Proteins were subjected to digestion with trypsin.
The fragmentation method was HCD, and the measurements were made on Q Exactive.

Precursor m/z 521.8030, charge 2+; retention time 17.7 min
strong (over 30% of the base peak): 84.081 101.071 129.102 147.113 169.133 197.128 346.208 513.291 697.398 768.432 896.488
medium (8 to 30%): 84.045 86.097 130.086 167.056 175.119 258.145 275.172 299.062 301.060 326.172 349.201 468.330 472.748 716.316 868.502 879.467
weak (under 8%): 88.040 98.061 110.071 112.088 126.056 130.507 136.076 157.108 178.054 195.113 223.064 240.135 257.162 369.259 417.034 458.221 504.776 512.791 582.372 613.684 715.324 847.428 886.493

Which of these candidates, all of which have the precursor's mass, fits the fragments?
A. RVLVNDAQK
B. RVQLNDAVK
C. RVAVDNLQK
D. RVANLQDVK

Final answer: A, RVLVNDAQK.

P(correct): 99%
Fragment matches: y1 (147.113); y2 (275.172); y3 (346.208); y8 (886.493); b3 (369.259); b4 (468.330); b5 (582.372); b6 (697.398); b6(2+) (349.201); b7 (768.432); b8 (896.488); y1-H2O (129.102); y1-NH3 (130.086); y2-H2O (257.162); y2-NH3 (258.145); y8-H2O (868.502); b8-NH3 (879.467); precursor-H2O(2+) (512.791); precursor-NH3(2+) (513.291); imm. Q-NH3 (84.045); imm. K-NH3 (84.081); imm. L/I (86.097); imm. D (88.040); imm. Q (101.071); imm. R-NH3 (112.088)